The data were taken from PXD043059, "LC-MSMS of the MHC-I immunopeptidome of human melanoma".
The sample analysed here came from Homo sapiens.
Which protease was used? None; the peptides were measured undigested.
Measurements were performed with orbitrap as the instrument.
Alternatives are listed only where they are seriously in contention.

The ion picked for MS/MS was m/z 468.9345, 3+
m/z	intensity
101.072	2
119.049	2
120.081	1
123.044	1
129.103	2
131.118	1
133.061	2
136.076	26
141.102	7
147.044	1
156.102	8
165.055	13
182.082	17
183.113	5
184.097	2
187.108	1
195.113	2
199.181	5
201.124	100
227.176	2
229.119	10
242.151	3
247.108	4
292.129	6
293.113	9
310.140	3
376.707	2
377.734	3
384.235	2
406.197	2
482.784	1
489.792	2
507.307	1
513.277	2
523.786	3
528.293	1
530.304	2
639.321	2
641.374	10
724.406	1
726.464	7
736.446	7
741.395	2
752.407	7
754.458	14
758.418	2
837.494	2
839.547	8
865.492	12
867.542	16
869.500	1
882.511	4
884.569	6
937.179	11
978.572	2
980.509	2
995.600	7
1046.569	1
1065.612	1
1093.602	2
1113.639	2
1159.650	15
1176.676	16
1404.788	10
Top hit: DIINREKLLQY (99%)
Formula: C63H105N17O19
Intensity explained: 56%
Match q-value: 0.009
Protein match: Protein farnesyltransferase subunit beta (FNTB, P49356)
Position in protein: 170-180
Protein's organism: Homo sapiens
Residues whose order the peaks leave open: D1-I2, I3-E6, K7-L9
Explained peaks:
101.072	Imm-Q
136.076	Imm-Y
182.082	y1
199.181	int. II-CO
201.124	a2
227.176	int. II
229.119	b2
242.151	int. LQ
292.129	y2-H2O
293.113	y2-NH3
310.140	y2
384.235	int. INR
406.197	y3-NH3
482.784	b8-H2O^2+
513.277	int. INRE
523.786	y8-NH3^2+
528.293	int. NREK
741.395	b6
1046.569	y8-NH3
1159.650	y9-NH3
1176.676	y9
1404.788	p